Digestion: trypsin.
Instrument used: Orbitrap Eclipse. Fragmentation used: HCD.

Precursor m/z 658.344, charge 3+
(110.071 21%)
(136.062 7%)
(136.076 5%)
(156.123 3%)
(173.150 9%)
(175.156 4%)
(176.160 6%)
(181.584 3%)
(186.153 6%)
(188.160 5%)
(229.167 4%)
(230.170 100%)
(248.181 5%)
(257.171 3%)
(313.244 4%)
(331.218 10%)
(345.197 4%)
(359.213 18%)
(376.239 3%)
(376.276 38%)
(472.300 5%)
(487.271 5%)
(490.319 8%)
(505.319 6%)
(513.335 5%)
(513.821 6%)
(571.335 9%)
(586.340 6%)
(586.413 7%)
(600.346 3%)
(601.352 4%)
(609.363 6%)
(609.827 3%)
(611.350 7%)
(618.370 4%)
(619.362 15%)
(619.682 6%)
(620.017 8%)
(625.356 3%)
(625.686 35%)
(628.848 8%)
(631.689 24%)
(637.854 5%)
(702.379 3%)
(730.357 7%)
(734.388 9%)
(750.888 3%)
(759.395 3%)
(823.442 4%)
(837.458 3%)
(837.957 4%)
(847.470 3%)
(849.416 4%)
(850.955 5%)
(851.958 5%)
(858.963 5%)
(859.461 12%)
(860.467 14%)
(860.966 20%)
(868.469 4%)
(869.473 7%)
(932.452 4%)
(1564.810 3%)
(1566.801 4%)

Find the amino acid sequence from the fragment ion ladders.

Precursor neutral mass is 1972.010 Da (m/z 658.344, charge state 3+).

Stepping through the y ions from the C-terminus, beginning from water plus a proton (19.018):
y1 376.276: +357.258 = K(+229.16)
y2 490.319: +114.043 = N
y3 619.362: +129.043 = E
y4 734.388: +115.026 = D
y5 849.416: +115.028 = D
Taking the last y ion from MH+ leaves 1123.60 = an unread stretch

b ladder, read from the N-terminal end, beginning with a proton (1.007):
b1 359.213: +358.206 = E with the terminal +229.16
b2 472.300: +113.087 = L/I
b3 586.340: +114.040 = N

From b 586.340, y 849.416 and the neutral mass: 538.27 = an unread stretch

Partial sequence: [+229.1629]-ELN<gap 538.27>DDENK[+229.1629]. Mass does not tell L from I, so L stands for either.

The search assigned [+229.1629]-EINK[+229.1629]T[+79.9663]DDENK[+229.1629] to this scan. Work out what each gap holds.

- K[+229.1629]T[+79.9663]: calculated 538.272, observed 538.27
Total: 1972.012 Da calculated, 1972.010 Da from the precursor.

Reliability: 99%
Matched peaks:
intact tag: 230.170
a1: 331.218
b1: 359.213
y1: 376.276
b2: 472.300
y2: 490.319
b5-H3PO4++: 513.821
b6-H3PO4++: 571.335
b3: 586.340
y3-H2O: 601.352
y3: 619.362
precursor-H3PO4+++: 625.686
b7-H3PO4++: 628.848
y8-H3PO4++: 702.379
y4: 734.388
y5: 849.416
y6-H3PO4: 932.452